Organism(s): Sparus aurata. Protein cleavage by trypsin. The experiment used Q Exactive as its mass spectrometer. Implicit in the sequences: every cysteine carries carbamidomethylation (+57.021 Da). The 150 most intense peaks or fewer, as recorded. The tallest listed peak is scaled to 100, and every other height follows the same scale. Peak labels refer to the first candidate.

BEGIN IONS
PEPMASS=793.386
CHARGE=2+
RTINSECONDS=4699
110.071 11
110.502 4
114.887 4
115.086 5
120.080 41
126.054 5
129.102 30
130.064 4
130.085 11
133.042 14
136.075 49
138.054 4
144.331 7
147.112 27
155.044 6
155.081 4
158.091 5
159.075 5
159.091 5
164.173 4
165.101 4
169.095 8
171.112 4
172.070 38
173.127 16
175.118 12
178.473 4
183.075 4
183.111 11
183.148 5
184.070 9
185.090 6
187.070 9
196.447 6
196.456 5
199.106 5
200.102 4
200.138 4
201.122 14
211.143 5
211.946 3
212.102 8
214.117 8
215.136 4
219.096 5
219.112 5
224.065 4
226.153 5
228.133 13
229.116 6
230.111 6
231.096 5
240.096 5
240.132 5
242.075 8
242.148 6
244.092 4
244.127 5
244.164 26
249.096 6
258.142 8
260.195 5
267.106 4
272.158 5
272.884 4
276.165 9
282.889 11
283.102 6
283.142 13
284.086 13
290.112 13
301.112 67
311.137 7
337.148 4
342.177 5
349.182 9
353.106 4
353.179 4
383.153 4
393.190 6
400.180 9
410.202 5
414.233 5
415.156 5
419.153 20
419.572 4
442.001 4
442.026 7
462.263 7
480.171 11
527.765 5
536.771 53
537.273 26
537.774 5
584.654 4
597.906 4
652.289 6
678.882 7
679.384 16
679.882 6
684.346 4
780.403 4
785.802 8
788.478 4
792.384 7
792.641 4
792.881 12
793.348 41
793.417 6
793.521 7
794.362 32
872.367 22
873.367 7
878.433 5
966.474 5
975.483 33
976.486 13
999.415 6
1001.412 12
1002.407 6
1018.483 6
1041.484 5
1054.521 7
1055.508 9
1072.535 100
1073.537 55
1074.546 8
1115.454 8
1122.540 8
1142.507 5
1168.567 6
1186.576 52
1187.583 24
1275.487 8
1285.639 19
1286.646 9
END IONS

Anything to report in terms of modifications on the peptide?
No, nothing to report.

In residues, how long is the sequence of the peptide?
A total of 14 residues.

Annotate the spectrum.
175.118 = y1 +R | 349.182 = y3 +SS | 462.263 = y4 +L | 878.433 = y7 +TWE | 975.483 = y8 +P | 1072.535 = y9 +P | 536.771 = y9(2+) | 1186.576 = y10 +N | 1285.639 = y11 +V | 172.070 = b2 +NG | 301.112 = b3 +E | 400.180 = b4 +V | 158.091 = y1-17 | 1054.521 = y9-18 | 1055.508 = y9-17 | 527.765 = y9-18(2+) | 1168.567 = y10-18 | 155.044 = b2-17 | 283.102 = b3-18 | 284.086 = b3-17 | 383.153 = b4-17 | 410.202 = int. NPPT | 159.091 = immonium W | 537.273 = y9(2+) iso1 | 537.774 = y9(2+) iso2 | 976.486 = y8 iso1 | 1073.537 = y9 iso1 | 1074.546 = y9 iso2 | 1187.583 = y10 iso1 | 1286.646 = y11 iso1

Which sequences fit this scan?
NGEVNPPTWELSSR (high, 99%)

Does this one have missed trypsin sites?
Zero.

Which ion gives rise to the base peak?
m/z 1072.535 is identified as y9, representing the last 9 residues (PPTWELSSR), charge 1+.

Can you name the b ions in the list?
b2, b3 and b4.